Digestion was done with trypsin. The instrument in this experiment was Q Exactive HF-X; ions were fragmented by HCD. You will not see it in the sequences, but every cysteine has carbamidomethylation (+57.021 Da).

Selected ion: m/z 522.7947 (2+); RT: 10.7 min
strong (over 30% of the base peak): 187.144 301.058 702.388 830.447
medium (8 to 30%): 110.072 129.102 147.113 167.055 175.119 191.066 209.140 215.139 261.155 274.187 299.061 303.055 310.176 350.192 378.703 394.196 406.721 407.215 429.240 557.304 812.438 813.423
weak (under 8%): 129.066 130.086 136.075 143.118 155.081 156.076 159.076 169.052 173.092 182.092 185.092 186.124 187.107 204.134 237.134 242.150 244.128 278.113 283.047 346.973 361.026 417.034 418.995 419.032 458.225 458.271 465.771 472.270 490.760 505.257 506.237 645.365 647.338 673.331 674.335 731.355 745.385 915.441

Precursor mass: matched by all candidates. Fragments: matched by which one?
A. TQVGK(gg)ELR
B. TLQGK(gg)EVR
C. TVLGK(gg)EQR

B

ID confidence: 0.99
Fragment matches: 175.119 (y1), 187.144 (a2), 215.139 (b2), 242.150 (LQ internal), 274.187 (y2), 406.721 (y6-H2O(2+)), 407.215 (y6-NH3(2+)), 472.270 (y7(2+)), 645.365 (y4), 702.388 (y5), 812.438 (y6-H2O), 813.423 (y6-NH3), 830.447 (y6)